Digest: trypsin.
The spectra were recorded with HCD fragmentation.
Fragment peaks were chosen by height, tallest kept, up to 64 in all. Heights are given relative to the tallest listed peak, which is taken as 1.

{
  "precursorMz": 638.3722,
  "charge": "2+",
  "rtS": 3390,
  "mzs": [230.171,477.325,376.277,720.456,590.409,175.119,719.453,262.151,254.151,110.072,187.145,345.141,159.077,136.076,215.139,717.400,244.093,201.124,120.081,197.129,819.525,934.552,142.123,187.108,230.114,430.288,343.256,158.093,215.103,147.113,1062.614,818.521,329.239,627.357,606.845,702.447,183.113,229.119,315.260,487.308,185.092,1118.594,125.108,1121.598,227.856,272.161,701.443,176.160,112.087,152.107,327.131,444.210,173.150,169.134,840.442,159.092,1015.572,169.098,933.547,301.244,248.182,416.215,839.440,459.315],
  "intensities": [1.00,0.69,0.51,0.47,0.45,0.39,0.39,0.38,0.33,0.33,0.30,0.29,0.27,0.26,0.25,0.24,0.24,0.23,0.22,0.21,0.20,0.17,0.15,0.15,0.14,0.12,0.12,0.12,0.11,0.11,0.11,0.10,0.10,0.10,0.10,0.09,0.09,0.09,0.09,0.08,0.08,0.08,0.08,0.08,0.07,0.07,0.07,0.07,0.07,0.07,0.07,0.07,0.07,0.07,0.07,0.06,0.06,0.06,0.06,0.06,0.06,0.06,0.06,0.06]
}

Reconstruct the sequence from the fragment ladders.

The precursor ion at m/z 638.3722 carries charge 2+, so its neutral mass is 1274.730 Da.

The y series goes from the C-terminus, and its starting value is water plus a proton (19.018):
y1 376.277: +357.259 = K(+229.16)
y2 477.325: +101.048 = T
y3 590.409: +113.084 = L/I
y4 719.453: +129.044 = E
y5 818.521: +99.068 = V
y6 933.547: +115.026 = D
From the last y ion to the whole peptide (MH+): 342.19 = a gap that fits R + W (order open)

Start at 1.007 (a proton) and follow the b series from the N-terminus:
b2 215.139: +214.132 = a gap that fits L/I + T (order open)
b3 272.161: +57.022 = G

From b 272.161, y 933.547 and the neutral mass: 71.04 = A

Putting the steps together: <gap 214.132>GADVELTK[TMT6plex]. This is not a full sequence. L = Leu or Ile.

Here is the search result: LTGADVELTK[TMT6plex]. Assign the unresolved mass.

LT accounts for the 214.132 gap (calc. 214.132).
Its calculated mass is 1274.728 Da, and the precursor gives 1274.730.

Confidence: confident
Peak annotations: 187.145 a2, 197.129 b2-H2O, 215.139 b2, 230.114 TGA internal, 230.171 cleaved tag, 244.093 GAD internal, 254.151 b3-H2O, 272.161 b3, 345.141 TGAD internal, 376.277 y1, 459.315 y2-H2O, 477.325 y2, 590.409 y3, 701.443 y4-H2O, 719.453 y4, 818.521 y5, 933.547 y6